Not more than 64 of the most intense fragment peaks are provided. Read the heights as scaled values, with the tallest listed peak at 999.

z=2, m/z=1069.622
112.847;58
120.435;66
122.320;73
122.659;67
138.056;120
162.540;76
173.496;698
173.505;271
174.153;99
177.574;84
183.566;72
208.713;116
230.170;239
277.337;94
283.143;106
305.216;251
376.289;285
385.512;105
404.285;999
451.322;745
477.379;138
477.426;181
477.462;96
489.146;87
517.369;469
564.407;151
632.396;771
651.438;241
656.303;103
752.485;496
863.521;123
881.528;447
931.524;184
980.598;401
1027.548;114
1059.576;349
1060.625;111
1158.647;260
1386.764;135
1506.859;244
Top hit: [+304.2071]-VLN[+0.9840]GNQQVVETSLK[+304.2071]
Reliability: very high
PTMs: a TMTpro tag on the N-terminus, deamidation on N3 and a TMTpro tag on K14; Molecular formula: C81[13C]14H162N20[15N]4O30; Monoisotopic mass: 2137.2240 Da; Matched intensity: 68%; Bonds covered: 11 of 13; Protein: FMR1-interacting protein NUFIP2 (Nufip2, Q5F2E7); Species: Mus musculus; Observed mass: 2137.229 Da; Order not shown by the fragments: G4-Q6
Interpreted peaks: {"451.322": "y1", "564.407": "y2", "651.438": "y3", "752.485": "y4", "881.528": "y5", "980.598": "y6", "1506.859": "y11", "404.285": "b1", "517.369": "b2", "632.396": "b3", "931.524": "b6", "1059.576": "b7", "1158.647": "b8", "1386.764": "b10", "863.521": "y5-H2O", "376.289": "a1", "1060.625": "precursor-H2O²⁺", "305.216": "whole tag"}

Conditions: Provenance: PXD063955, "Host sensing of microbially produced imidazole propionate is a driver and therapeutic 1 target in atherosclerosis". Material from Mus musculus was analysed. The enzyme used for digestion was trypsin. MS/MS on Orbitrap Fusion, fragmentation by HCD.